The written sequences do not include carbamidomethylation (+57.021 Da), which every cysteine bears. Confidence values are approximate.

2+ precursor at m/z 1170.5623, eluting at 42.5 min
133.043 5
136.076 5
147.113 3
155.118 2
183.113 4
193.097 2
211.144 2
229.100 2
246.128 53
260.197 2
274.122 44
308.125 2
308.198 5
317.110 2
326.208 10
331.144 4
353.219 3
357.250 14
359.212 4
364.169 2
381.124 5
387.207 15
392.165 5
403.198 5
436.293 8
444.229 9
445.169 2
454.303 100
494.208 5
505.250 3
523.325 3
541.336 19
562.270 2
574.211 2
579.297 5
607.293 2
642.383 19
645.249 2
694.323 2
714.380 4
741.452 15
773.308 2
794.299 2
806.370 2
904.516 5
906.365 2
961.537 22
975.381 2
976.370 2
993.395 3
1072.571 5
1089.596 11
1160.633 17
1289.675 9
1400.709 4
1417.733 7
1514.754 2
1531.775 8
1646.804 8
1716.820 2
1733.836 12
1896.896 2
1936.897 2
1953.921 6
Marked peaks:
147.11 y1 +K
260.20 y2 +L
357.25 y3 +P
454.30 y4 +P
541.34 y5 +S
642.38 y6 +T
741.45 y7 +V
904.52 y8 +Y
961.54 y9 +G
1089.60 y10 +Q
1160.63 y11 +A
1289.68 y12 +E
1417.73 y13 +Q
1531.78 y14 +N
1646.80 y15 +N(deam)
1733.84 y16 +S
1896.90 y17 +Y
1953.92 y18 +G
274.12 b2 +CL
387.21 b3 +I
444.23 b4 +G
607.29 b5 +Y
694.32 b6 +S
436.29 y4-H2O
523.33 y5-H2O
1072.57 y10-NH3
1400.71 y13-NH3
1514.75 y14-NH3
1716.82 y16-NH3
1936.90 y18-NH3
906.37 b8-NH3
133.04 a1
246.13 a2
359.21 a3
579.30 a5
211.14 internal PL
308.13 internal GYS
308.20 internal PPL
317.11 internal SN(deam)N
445.17 internal SN(deam)NQ
136.08 immonium Y
Proposed peptides:
1) CLIGYSN(deam)NQEAQGYVTSPPLK (0.95)
2) CLIGYSNN(deam)QEAQGYVTSPPLK (0.05)
Same sequence; the site is what is uncertain.
Modified residues: deamidation on N7
Chemical formula: C102H158N26O35S
Error: -0.1 ppm

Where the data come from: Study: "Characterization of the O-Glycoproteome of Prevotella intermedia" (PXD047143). Species sampled: Prevotella intermedia ATCC 25611 = DSM 20706. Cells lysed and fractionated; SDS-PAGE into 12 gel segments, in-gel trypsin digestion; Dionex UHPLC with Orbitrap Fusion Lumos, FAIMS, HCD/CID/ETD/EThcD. Recorded for this sample: strain: ATCC 25611. The enzyme used for digestion was trypsin. The instrument in this experiment was Orbitrap Fusion Lumos.